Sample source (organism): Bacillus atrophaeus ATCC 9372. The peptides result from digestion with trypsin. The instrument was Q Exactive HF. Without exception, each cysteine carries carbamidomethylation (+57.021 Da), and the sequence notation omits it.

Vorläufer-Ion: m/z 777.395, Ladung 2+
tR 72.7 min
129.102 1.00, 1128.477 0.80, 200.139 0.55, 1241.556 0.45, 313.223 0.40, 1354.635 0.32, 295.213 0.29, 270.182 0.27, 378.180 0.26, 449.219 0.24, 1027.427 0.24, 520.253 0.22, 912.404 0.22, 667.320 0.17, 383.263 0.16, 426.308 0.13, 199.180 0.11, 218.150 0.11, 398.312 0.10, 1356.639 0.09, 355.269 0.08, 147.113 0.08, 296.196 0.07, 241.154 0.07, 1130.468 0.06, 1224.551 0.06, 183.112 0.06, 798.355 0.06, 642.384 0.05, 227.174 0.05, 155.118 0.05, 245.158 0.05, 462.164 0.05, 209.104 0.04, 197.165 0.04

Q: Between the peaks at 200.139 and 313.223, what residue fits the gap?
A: Gap: 113.084 | Match: leucine or isoleucine (L/I) | Residue mass: 113.084

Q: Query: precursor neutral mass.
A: 1552.775 Da = 2 × (m/z − 1.00728).

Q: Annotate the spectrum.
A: y1 +K (147.113), y2 +A (218.150), y3 +C (378.180), y4 +A (449.219), y5 +A (520.253), y6 +F (667.320), y7 +M (798.355), y8 +N (912.404), y9 +D (1027.427), y10 +T (1128.477), y11 +I (1241.556), y12 +L (1354.635), b2 +AK (200.139), b3 +L (313.223), b4 +I (426.308), b6 +TD (642.384), y1-H2O (129.102), y11-NH3 (1224.551), b2-NH3 (183.112), b3-H2O (295.213), b3-NH3 (296.196), a4 (398.312), int(LI-CO) (199.180), int(LI) (227.174), int(KLI) (355.269), int(TDNM) (462.164)

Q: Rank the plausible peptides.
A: {"AKLITDNMFAACAK": 0.99}

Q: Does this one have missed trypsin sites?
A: 1, on the C-terminal side of K2.